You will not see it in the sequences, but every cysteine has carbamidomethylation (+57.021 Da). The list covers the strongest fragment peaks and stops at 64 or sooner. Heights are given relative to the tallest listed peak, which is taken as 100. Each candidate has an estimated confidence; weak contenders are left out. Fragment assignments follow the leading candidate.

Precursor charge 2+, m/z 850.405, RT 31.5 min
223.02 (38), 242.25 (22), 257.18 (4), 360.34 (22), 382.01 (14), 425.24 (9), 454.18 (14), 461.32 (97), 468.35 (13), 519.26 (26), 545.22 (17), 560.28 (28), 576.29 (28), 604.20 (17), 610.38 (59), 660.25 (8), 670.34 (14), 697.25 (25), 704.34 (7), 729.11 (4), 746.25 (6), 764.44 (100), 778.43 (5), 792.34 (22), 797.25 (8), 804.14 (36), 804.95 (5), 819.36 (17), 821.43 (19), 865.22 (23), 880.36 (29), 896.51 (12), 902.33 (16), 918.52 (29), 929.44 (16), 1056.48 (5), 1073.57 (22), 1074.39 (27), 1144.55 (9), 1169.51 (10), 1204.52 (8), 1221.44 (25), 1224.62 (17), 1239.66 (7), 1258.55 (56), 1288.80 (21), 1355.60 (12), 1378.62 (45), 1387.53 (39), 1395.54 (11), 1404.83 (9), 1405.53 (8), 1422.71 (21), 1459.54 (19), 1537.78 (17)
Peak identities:
764.44 y7
461.32 y4
610.38 b6-NH3
1258.55 y12
1387.53 y13
918.52 b9-H2O
576.29 y5
242.25 b2
360.34 y3
1073.57 y10
1422.71 b14-NH3
821.43 b8
425.24 b4-NH3
1144.55 y11
660.25 y6-NH3
1239.66 b12
1056.48 y10-NH3
Candidates, best first:
  QLAENAGHDSTDTVNK (prob. 99%)
Matched intensity: 46%
Stretches of unproven order: Q1-L2, G7-H8, S10-T11, V14-K16

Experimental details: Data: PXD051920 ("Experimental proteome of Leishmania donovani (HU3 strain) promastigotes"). The sample was sourced from Leishmania donovani. Recorded for this sample: strain: HU3; material: promastigote cells; time: mid-logarithmic growth phase; medium: RPMI with 10% fetal bovine serum and hemin. The protease used was trypsin. Analysis was carried out on LTQ Orbitrap Velos. Expect fragment mass errors of up to 0.5 m/z.